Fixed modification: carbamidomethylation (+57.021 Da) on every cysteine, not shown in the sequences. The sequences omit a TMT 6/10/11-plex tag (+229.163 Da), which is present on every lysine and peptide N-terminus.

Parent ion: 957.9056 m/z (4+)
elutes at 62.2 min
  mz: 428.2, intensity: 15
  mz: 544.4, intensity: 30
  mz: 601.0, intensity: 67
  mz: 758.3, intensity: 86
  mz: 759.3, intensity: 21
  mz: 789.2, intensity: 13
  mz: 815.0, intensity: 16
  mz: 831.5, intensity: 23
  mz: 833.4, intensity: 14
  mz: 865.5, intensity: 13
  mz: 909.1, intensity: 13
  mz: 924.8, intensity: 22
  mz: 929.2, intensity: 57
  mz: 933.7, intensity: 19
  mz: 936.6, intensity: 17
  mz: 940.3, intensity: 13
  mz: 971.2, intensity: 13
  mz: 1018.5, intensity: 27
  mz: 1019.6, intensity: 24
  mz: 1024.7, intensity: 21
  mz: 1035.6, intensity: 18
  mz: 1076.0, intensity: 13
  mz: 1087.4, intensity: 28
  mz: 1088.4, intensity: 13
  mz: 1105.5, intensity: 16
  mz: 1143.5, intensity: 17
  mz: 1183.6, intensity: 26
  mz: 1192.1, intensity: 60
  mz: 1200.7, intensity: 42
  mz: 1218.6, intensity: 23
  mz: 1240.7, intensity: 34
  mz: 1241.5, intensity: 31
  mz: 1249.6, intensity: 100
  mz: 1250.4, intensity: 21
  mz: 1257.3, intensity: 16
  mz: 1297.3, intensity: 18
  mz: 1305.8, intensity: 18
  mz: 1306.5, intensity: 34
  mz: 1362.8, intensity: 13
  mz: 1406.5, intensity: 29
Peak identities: y(22)(2+) (1249.6) | b(5) (758.3) | y(21)(2+) (1192.1) | y(22)-98(2+) or b(9)-18 (1200.7) | y(11) (1240.7) | y(11) M+1 (1241.5) | y(25)(2+) (1406.5) | b(8)-18 (1087.4) | b(7) (1018.5) | b(9) (1218.6) | b(5) M+1 (759.3) | y(27)(3+) (1024.7) | prec-98(4+) (933.7) | y(19)-98(2+) (1035.6) | y(17)(2+) (936.6) | y(23)-98(2+) (1257.3) | y(15)(2+) (815.0) | b(8) (1105.5) | b(6)(2+) (428.2) | y(22)(3+) (833.4) | y(24)(2+) (1362.8) | y(18)-98(2+) (971.2) | b(8)-18 M+1 (1088.4)
ID: DPDSNPYSLLDNTES(+79.97)DQTADTDASESHHSTNR
Reliability: toss-up
Next best: DPDSNPYSLLDNTESDQTADTDASES(+79.97)HHSTNR (long shot); DPDSNPYSLLDNTESDQTADTDASESHHS(+79.97)TNR (long shot); DPDSNPYSLLDNTESDQTADTDAS(+79.97)ESHHSTNR (long shot)
These differ only in where the modification sits.

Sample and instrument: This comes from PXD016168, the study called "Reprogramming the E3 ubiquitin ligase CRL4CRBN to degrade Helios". Organism of origin: Homo sapiens. Sample details: run type: fraction series; strain: Jurkat; material: cells; health: T-cell acute lymphoblastic leukemia cell line; time: 4 hours; tmt channels: vehicle (DMSO) x3, ALV1 1 µM, ALV2 1 µM; fraction: 5. The protease here was trypsin. Setup: Orbitrap Fusion Lumos, CID. Expect fragment mass errors of up to 0.5 m/z.